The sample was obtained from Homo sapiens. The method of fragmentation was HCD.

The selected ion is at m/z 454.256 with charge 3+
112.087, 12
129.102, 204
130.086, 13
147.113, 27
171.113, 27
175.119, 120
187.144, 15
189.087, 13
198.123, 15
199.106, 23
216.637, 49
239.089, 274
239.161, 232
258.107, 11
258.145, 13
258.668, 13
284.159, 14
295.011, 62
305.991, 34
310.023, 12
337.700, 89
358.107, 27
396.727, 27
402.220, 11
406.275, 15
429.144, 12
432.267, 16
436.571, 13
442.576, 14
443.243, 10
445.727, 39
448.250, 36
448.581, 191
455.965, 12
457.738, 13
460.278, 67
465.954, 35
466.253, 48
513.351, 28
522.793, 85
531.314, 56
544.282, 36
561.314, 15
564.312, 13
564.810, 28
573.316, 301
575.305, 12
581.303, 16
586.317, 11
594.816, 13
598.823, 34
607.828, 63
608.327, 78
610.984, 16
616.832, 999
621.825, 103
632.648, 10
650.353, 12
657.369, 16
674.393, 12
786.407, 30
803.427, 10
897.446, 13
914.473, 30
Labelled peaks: {"y1+ +R": 175.12, "y3+ +TR": 432.27, "y3++": 216.64, "y4+ +E": 561.31, "y5+ +I": 674.39, "y5++": 337.70, "y6++ +E": 402.22, "y7++ +Q": 466.25, "y8++ +L": 522.79, "y9++ +T": 573.32, "y10++ +S": 616.83, "y4-NH3+": 544.28, "y5-NH3+": 657.37, "y6-NH3+": 786.41, "y7-NH3+": 914.47, "y7-NH3++": 457.74, "y9-H2O++": 564.31, "y10-H2O++": 607.83, "b2-H2O+": 198.12, "b2-NH3+": 199.11, "p-H2O+++": 448.25, "p-NH3+++": 448.58, "int ST": 189.09, "int QE": 258.11, "immonium R-NH3": 112.09, "y10-H2O++ M+1": 608.33}
Ranking:
1. KSTLQEIETRR (99%)
Formula: C56H101N19O20 | Theoretical neutral mass: 1359.7470 Da | Explained intensity: 60% | Protein: Ephexin-1 (NGEF, Q8N5V2) | Location: 185-195 | Neutral mass: 1359.746 Da | Residues the ladder does not order: T9-R10